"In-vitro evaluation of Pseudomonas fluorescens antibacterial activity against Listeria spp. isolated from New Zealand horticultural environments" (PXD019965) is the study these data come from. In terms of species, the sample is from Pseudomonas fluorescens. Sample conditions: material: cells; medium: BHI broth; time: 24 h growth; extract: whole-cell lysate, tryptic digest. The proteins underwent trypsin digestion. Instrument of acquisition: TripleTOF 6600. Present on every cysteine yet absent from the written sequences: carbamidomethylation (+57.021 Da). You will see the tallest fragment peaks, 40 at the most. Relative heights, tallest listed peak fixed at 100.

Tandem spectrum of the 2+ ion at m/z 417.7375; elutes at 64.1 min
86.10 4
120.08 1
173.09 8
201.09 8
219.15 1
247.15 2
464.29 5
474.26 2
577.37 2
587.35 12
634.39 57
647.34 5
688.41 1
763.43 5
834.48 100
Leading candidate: AEGLGFLK (very high, 99%)
Formula: C39H63N9O11; Theoretical neutral mass: 833.4647 Da; Mass error: -5.1 ppm; Intensity explained: 89%; Bond coverage: 4 of 7; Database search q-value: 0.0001; Measured neutral mass: 833.460 Da; Order not shown by the fragments: G5-K8
Assigned peaks:
86.10  imm L/I
120.08  imm F
173.09  a(2)
201.09  b(2)
464.29  y(4)
577.37  y(5)
634.39  y(6)
763.43  y(7)
834.48  p